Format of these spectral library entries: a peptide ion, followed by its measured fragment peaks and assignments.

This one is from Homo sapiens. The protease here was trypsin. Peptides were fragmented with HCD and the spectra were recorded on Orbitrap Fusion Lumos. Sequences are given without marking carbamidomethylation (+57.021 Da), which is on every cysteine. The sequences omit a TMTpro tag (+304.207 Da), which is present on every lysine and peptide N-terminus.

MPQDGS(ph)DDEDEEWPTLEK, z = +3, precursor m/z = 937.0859
159.091|50.3 (imm. W)
170.060|2.6
171.112|8.3 (internal PT-CO)
178.395|3.2
181.097|8.4 (internal PT-H2O)
187.144|3.0
199.107|8.7 (internal PT)
217.081|2.9 (internal DE-CO)
230.170|5.5
241.081|3.2 (internal EE-H2O)
245.076|7.7 (internal DE)
259.092|3.6 (internal EE)
294.181|5.0
305.214|7.9 (cleaved tag)
374.119|4.5 (internal EDE)
385.186|2.6 (internal WPT)
388.288|2.9
408.260|9.0 (a1+)
435.252|3.3
436.255|70.4 (b1+)
446.277|25.3 (y5++)
451.320|40.4 (y1+)
539.316|6.4 (y6++)
548.372|9.6
562.351|5.3 (y2-H2O+)
566.748|4.1
580.362|49.9 (y2+)
601.173|3.7
661.366|19.5 (b3+)
679.777|3.0
688.782|7.5
693.446|27.6 (y3+)
697.241|3.4
776.392|21.9 (b4+)
776.482|2.9 (y4-H2O+)
794.493|23.4 (y4+)
804.478|7.8
833.413|3.8 (b5+)
873.535|7.3 (y5-H2O+)
890.541|3.6
891.545|100.0 (y5+)
902.435|4.9 (b6-H3PO4+)
904.469|9.0
910.865|3.1
923.298|3.3
941.309|6.8
1017.460|5.2 (b7-H3PO4+)
1039.285|5.0
1070.352|5.2
1077.624|8.2 (y6+)
1132.487|6.2 (b8-H3PO4+)
1181.384|2.6
1199.393|7.4
1230.464|3.5 (b8+)
1261.529|6.2 (b9-H3PO4+)
1297.370|3.8
1359.507|4.3 (b9+)
1376.556|5.7 (b10-H3PO4+)
1474.530|2.9 (b10+)
1505.596|4.7 (b11-H3PO4+)
1606.644|3.6
1634.638|19.2 (b12-H3PO4+)
1732.616|9.4 (b12+)
1820.715|3.3 (b13-H3PO4+)
Match probability: 99%

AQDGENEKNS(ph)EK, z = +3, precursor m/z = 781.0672
178.396|7.9
230.169|10.8
232.176|2.7
233.179|3.5
305.214|8.9 (cleaved tag)
348.256|2.9 (a1+)
376.251|7.2 (b1+)
388.287|4.3
451.319|9.6 (y1+)
504.309|3.2 (b2+)
580.361|6.5 (y2+)
598.367|2.4 (y5-H3PO4++)
619.336|18.3 (b3+)
649.383|5.3 (y3-H3PO4+)
677.370|3.9
683.374|23.9
689.378|17.8
695.380|3.0
710.030|2.5
716.033|19.2
722.037|4.4
740.897|3.2 (b8++)
742.735|12.7
748.406|44.0 (precursor-H3PO4+++)
748.696|3.6
748.740|100.0 (precursor-H3PO4+++ isotope)
754.409|14.4
754.743|31.6
763.426|5.7 (y4-H3PO4+)
775.393|5.0 (precursor-NH3+++)
797.917|3.1 (b9++)
805.399|4.4 (b5+)
812.941|5.9 (y9-H3PO4++)
832.428|4.5 (b10-H3PO4++)
896.949|3.9 (b11-H3PO4++)
897.450|5.9 (b11-H3PO4++ isotope)
919.441|2.9 (b6+)
934.985|2.7
943.990|2.4
944.490|3.3
947.496|2.8
970.001|3.0
970.503|6.4
1008.024|4.2
1032.534|2.5
1033.031|7.1
1035.534|5.7
1041.044|3.4
1041.541|18.0
1042.039|30.9
1044.544|27.9
1048.484|4.6 (b7+)
1050.545|2.7
1051.043|7.4
1053.549|5.6
1090.529|2.7
1091.028|6.1
1093.031|3.8
1464.737|2.5
1903.919|2.7
1920.930|3.6
1929.947|3.2
1931.949|3.3
1932.955|4.3
Match probability: 99%